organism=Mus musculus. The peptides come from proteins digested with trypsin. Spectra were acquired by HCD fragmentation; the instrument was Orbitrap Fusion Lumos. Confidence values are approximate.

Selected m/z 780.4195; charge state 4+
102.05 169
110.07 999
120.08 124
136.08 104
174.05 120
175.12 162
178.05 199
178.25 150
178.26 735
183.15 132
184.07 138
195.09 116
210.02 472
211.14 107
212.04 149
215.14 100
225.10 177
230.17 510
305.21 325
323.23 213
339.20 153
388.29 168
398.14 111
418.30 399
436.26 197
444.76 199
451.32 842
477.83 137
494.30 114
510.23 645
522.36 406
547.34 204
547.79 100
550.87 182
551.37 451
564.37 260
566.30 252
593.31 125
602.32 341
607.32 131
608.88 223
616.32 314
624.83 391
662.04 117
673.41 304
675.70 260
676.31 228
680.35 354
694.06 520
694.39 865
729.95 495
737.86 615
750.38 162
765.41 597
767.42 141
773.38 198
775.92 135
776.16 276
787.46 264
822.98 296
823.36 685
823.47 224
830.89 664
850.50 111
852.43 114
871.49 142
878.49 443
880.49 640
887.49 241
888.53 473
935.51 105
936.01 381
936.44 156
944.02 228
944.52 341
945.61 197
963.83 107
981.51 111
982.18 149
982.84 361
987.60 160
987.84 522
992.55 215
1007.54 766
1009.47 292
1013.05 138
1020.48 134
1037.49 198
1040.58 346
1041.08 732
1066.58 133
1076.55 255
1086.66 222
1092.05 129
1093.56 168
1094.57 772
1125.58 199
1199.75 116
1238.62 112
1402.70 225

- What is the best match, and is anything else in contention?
  (tmtpro)-IEW(diox)LESHQDADIEDFK(tmtpro)AK(tmtpro), 0.90

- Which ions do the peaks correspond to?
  {"451.32": "y1 +K(tmtpro)", "522.36": "y2 +A", "477.83": "y3++ +K(tmtpro)", "551.37": "y4++ +F", "608.88": "y5++ +D", "673.41": "y6++ +E", "729.95": "y7++ +I", "787.46": "y8++ +D", "822.98": "y9++ +A", "880.49": "y10++ +D", "944.52": "y11++ +Q", "1013.05": "y12++ +H", "675.70": "y12+++", "418.30": "b1 +(tmtpro)-I", "547.34": "b2 +E", "765.41": "b3 +W(diox)", "878.49": "b4 +L", "1007.54": "b5 +E", "1094.57": "b6 +S", "616.32": "b7++ +H", "680.35": "b8++ +Q", "737.86": "b9++ +D", "773.38": "b10++ +A", "830.89": "b11++ +D", "1009.47": "b14++ +IED", "871.49": "y10-H2O++", "935.51": "y11-H2O++", "936.01": "y11-NH3++", "1076.55": "b6-H2O", "607.32": "b7-H2O++", "850.50": "a4", "1066.58": "a6", "775.92": "parent-H2O++++", "776.16": "parent-NH3++++", "225.10": "SH internal", "102.05": "E immonium", "110.07": "H immonium", "120.08": "F immonium", "305.21": "cleaved tag"}

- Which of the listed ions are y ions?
  y1, y2, y3, y4, y5, y6, y7, y8, y9, y10, y11 and y12.

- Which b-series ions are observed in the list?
  b1, b2, b3, b4, b5, b6, b7, b8, b9, b10, b11 and b14.